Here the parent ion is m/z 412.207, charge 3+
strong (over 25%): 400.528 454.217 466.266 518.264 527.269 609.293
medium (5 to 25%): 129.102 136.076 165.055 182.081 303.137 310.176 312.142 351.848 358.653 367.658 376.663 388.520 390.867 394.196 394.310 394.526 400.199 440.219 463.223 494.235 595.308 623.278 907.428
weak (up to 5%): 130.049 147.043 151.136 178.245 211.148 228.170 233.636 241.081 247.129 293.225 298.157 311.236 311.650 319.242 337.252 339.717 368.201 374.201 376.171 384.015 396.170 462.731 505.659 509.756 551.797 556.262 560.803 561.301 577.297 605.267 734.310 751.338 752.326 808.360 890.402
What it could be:
#1 QPREEEGVKY: very likely, 90%
PTMs: none
Chemical formula: C53H83N15O19
Monoisotopic mass: 1233.5990 Da
Matched intensity: 50%
Cleavages seen: 4 of 9
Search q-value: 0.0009
Protein match: DEP domain-containing mTOR-interacting protein (DEPTOR, Q8TB45)
Protein's organism: Homo sapiens
Order not fixed by the main ion series: Q1-E5, G7-V8
Peaks accounted for: Y immonium (136.076); y(1) (182.081); int(VK) (228.170); y(4)(2+) (233.636); b(4)-H2O(2+) (247.129); y(5)(2+) (298.157); y(2) (310.176); b(5)-H2O(2+) (311.650); b(5)-NH3(2+) (312.142); b(6)-H2O(2+) (376.171); b(6)-NH3(2+) (376.663); b(8)-H2O(2+) (454.217); b(8)(2+) (463.223); y(4) (466.266); b(4)-NH3 (494.235); b(9)-H2O(2+) (518.264); b(9)(2+) (527.269); y(5)-H2O (577.297); y(5) (595.308); b(5)-NH3 (623.278); b(6)-H2O (751.338); b(6)-NH3 (752.326); b(7)-H2O (808.360); b(8)-H2O (907.428)

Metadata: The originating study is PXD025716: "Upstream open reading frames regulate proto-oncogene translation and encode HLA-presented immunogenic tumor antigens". The sample analysed here came from Homo sapiens. Sample details: material: CD34-enriched hematopoietic progenitor cells from mobilized blood; clinical group: benign (no hematological malignancy); extract: HLA class I peptides (W6/32 immunoaffinity); method: nano-LC-MS/MS, Orbitrap Fusion Lumos, CID, positive. Prep note: protease digestion skipped. Fragmentation type: CID.